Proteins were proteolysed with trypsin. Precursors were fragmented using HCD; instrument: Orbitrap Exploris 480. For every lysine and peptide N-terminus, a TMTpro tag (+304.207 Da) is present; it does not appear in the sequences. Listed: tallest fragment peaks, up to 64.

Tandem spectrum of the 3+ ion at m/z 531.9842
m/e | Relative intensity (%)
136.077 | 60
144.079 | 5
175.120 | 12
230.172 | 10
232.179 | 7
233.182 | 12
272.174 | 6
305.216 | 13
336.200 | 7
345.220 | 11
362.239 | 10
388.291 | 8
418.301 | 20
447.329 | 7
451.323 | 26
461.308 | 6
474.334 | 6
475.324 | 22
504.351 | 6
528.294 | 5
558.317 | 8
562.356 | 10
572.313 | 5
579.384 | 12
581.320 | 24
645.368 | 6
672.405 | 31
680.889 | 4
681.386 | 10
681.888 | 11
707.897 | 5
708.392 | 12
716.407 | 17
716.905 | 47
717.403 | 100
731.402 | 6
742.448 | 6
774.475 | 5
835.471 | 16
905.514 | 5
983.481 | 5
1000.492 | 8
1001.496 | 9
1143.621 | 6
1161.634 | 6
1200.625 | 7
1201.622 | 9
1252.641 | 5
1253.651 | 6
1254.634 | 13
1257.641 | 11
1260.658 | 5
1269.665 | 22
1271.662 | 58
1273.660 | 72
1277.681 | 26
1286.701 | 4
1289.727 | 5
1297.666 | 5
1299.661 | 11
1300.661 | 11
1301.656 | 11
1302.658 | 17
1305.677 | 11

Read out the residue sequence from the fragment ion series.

Precursor (3+) at m/z 531.9842: neutral mass 1592.931 Da.

y series, read from the C-terminus, starting from water plus a proton (19.018):
y1 451.323: +432.305 = K(+304.21)
y2 579.384: +128.061 = Q
y3 742.448: +163.064 = Y
y4 905.514: +163.066 = Y
Subtract the last y ion from the whole peptide (MH+): 688.42 = unidentified residues

b ladder as read from the N-terminus, with a proton (1.007) as the base:
b1 418.301: +417.294 = L/I with the terminal +304.21
b(n) 1143.621: +725.320 = unidentified residues
From: last b ion; to: whole peptide (MH+ - H2O); difference: 432.31 = K(+304.21)

Between the cleavages of b 418.301 and y 905.514, by the precursor mass: 271.13 = tentatively D + R, order unknown

Together the steps give L<271.13>YYQK, with each open stretch written as its mass. L stands for leucine or isoleucine, which have the same mass.

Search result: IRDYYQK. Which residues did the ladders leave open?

RD accounts for the 271.13 gap (calc. 271.128).
Calculated mass 1592.917 Da; observed 1592.931 Da.

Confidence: 0.98
Fragment ions: Y immonium (136.077), whole tag (305.216), b3 2+ (345.220), b1 (418.301), y1 (451.323), y2-NH3 (562.356), b6 2+ (572.313), y2 (579.384), b3-NH3 (672.405), y3 (742.448), b4-NH3 (835.471), y4 (905.514), b6 (1143.621)